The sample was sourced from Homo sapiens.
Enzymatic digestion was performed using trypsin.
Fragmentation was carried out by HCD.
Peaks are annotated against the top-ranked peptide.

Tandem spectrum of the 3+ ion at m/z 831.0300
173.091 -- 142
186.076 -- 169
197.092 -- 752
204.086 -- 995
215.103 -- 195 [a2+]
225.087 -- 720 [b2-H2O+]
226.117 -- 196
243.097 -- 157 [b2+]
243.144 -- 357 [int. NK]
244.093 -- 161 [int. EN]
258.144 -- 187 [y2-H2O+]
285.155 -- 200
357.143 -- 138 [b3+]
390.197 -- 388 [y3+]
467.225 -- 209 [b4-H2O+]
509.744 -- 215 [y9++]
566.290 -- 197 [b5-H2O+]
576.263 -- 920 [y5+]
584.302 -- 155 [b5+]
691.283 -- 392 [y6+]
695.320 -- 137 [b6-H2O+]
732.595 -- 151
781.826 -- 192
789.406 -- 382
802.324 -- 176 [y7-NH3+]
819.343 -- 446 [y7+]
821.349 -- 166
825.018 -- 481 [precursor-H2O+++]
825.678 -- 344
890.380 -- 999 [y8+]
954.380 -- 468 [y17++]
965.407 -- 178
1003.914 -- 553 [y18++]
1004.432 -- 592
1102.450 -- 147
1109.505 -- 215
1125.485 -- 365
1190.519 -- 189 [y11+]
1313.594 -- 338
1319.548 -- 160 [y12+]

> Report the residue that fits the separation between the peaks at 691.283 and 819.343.
Measured gap 128.060 versus residue mass 128.059: a match to glutamine (Q).

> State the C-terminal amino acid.
K, that is, lysine.

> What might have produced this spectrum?
1) (ac)-AENKVENETDEGDKAQDGENEK (confidence 0.99)

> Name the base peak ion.
m/z 890.380 is assigned as y8+, that is, the last 8 residues (AQDGENEK), charge 1+.

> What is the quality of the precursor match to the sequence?
Calculated m/z: 831.0283; error: +2.1 ppm.

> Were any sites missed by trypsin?
The count is 2, after K4 and K14.

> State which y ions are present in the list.
y3, y5, y6, y7, y8, y9, y11, y12, y17 and y18.